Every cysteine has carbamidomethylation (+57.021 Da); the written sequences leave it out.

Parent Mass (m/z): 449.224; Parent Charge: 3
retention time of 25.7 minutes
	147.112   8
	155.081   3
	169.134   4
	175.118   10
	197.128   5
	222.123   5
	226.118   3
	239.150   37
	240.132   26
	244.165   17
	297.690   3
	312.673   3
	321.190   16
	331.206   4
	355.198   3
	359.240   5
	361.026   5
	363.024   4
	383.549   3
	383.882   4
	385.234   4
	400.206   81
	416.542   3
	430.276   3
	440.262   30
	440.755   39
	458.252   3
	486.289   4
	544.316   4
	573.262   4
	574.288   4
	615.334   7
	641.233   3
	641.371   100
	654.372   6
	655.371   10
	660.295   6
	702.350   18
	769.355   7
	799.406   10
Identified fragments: 147.112 (y1) | 244.165 (y2) | 486.289 (y4) | 615.334 (y5) | 573.262 (b5) | 660.295 (b6) | 355.198 (y3-18)
Possible peptides:
1) ERETGSAELEPK [0.90]
Calculated mass: 1344.6521 Da | Matched intensity: 9% | Cleavages seen: 6 of 11 | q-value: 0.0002 | Precursor neutral mass: 1344.650 Da | Order not shown by the fragments: E1-G5, L9-E10

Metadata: The sample was taken from Cricetulus griseus. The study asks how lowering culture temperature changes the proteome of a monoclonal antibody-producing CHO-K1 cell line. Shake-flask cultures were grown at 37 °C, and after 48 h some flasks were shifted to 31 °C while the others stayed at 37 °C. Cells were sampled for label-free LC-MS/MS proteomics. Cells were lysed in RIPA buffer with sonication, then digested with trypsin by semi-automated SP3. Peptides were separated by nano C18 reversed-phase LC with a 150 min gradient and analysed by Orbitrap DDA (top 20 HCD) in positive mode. Experimental condition: strain: CHO-K1 (monoclonal antibody producing); material: cells; medium: SFM-II; treatment: temperature shift to 31 °C. Peptides were produced with trypsin as the protease. The mass spectrometer used was Orbitrap Eclipse, with HCD as the fragmentation method.